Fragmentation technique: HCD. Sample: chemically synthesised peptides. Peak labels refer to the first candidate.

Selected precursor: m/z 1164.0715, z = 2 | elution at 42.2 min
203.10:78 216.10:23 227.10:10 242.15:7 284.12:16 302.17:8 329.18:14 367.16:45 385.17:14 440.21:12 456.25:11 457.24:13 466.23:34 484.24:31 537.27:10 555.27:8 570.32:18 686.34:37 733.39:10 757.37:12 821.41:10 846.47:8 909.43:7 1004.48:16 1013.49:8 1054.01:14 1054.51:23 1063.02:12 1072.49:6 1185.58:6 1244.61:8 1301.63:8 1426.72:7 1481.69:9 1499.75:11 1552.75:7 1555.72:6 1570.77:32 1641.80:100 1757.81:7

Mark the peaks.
{"y2 +PS": 203.10, "y3 +V": 302.17, "y7": 686.34, "y8 +A": 757.37, "y17": 1757.81, "b2 +SQ": 216.10, "b3 +L": 329.18, "b4 +Q": 457.24, "b5 +L": 570.32, "b6 +Y": 733.39, "b7 +L": 846.47, "b10 +TC[Carbamidomethyl]H": 1244.61, "b11 +G": 1301.63, "b14 +PTA": 1570.77, "b15 +A": 1641.80, "b15++": 821.41, "b19++": 1013.49, "b20++ +V": 1063.02, "b4-NH3": 440.21, "b14-H2O": 1552.75, "b19-H2O++": 1004.48, "b20-H2O++": 1054.01, "b20-NH3++": 1054.51, "internal PE": 227.10, "internal QL": 242.15, "internal PEG": 284.12, "internal PEGT": 385.17, "internal PEGTV": 484.24}

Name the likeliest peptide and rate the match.
SQLQLYLTC[Carbamidomethyl]HGPTAAPEGTVPS
Match confidence: firm, 99%